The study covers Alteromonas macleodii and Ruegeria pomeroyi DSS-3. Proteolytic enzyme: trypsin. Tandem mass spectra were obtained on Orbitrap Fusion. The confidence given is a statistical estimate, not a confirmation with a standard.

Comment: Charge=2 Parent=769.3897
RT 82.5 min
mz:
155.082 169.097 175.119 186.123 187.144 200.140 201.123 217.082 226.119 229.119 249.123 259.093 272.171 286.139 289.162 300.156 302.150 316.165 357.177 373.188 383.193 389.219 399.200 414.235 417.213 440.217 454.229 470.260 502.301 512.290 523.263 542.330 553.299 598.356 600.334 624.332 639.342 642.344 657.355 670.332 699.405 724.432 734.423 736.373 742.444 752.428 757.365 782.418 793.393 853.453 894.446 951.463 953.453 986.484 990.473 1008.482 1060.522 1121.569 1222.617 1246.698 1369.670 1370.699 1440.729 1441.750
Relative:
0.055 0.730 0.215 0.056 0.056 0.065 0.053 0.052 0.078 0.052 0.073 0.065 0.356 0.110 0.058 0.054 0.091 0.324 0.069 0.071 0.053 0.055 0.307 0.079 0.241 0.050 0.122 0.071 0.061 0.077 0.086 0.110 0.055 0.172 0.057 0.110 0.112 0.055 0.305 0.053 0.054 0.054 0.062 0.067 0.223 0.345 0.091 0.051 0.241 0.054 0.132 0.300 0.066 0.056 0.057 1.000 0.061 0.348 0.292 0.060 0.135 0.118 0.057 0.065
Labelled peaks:
| m/z | ion |
|---|---|
| 175.12 | y1 |
| 289.16 | y2 |
| 523.26 | y4 |
| 736.37 | y7 |
| 793.39 | y8 |
| 894.45 | y9 |
| 951.46 | y10 |
| 1008.48 | y11 |
| 1121.57 | y12 |
| 1222.62 | y13 |
| 1440.73 | y15 |
| 169.10 | b2 |
| 316.17 | b3 |
| 417.21 | b4 |
| 990.47 | y11-H2O |
| 399.20 | b4-H2O |
| 512.29 | b5-H2O |
| 389.22 | a4 |
| 249.12 | int. FT |
Best match: PAFTLGGTGGGVAYNR, high, 99%
PTMs: none; Formula: C68H104N20O21; Calculated mass: 1536.7685 Da; Mass error: -2.4 ppm; Share of listed intensity explained: 52%; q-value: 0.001; Protein's organism: Ruegeria pomeroyi; Order not shown by the fragments: G10-V12, A13-Y14